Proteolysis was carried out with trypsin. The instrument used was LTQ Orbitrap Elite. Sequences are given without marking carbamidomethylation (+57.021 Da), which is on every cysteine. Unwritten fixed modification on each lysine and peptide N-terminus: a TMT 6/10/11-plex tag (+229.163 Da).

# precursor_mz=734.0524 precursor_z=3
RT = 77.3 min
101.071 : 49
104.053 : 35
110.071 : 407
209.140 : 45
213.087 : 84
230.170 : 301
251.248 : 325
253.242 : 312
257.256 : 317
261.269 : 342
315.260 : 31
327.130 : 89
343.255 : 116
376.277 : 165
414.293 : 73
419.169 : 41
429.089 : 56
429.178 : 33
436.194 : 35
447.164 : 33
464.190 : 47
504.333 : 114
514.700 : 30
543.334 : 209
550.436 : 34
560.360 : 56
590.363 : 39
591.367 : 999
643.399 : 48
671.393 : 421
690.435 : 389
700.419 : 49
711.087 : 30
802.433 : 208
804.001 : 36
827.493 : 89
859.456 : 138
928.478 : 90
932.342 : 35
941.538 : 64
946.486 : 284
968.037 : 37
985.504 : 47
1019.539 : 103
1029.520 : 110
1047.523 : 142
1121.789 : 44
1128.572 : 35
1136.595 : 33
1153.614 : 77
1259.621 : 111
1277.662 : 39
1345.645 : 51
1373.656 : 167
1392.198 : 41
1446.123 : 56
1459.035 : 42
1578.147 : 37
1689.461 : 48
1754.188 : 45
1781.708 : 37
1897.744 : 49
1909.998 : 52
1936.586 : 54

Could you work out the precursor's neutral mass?
2199.135 Da, obtained as 3 × (m/z − 1.00728).

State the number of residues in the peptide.
16 residues.

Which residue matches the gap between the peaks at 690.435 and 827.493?
Gap of 137.058 observed, consistent with residue mass 137.059 for histidine (H).

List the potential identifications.
IAEQMGSTPDNHVSQK (prob. 99%)

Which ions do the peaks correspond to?
y3 = 591.367; b4 = 671.393; immonium H = 110.071; y4 = 690.435; whole tag = 230.170; b7 = 946.486; b3 = 543.334; b5 = 802.433; b11 = 1373.656; y1 = 376.277; b6 = 859.456; b1 = 343.255; y2 = 504.333; b10 = 1259.621; b8-H2O = 1029.520; b7-H2O = 928.478; y5 = 827.493; int. PDN = 327.130; int. PD = 213.087; y8 = 1153.614; b2 = 414.293; y6 = 941.538; immonium Q = 101.071; a4 = 643.399; int. PDNH = 464.190; immonium M = 104.053; y8-NH3 = 1136.595; a1 = 315.260

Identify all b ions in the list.
b1, b2, b3, b4, b5, b6, b7, b10 and b11.